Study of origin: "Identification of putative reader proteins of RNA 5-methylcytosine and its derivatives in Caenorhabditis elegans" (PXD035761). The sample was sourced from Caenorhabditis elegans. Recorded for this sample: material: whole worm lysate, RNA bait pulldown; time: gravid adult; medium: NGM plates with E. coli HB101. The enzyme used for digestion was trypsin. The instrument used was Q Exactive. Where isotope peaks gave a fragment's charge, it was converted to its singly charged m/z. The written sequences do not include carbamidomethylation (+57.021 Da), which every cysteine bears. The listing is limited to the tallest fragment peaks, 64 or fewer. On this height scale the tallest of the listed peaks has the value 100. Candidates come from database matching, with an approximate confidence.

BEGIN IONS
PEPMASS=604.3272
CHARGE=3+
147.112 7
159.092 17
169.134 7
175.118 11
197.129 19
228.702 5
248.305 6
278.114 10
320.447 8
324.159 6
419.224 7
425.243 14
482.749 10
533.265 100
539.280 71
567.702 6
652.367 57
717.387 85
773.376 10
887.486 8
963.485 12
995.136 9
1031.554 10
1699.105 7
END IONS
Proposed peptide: (+26)-IGVENLQGSGLIAGETAR
Conf.: 0.90
Modified residues: an acetaldehyde adduct on the N-terminus | Calculated mass: 1809.9585 Da | Precursor mass error: +0.7 ppm | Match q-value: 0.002 | Protein match: Acetyl-CoA carboxylase (pod-2, H2L0M0) | Neutral mass: 1809.960 Da
Marked peaks: y5 = 533.265; y7 = 717.387; b5 = 539.280; b6 = 652.367; b2 = 197.129; b4 = 425.243; b10-18 = 963.485; y1 = 175.118; y11 = 1031.554; y9 = 887.486; a2 = 169.134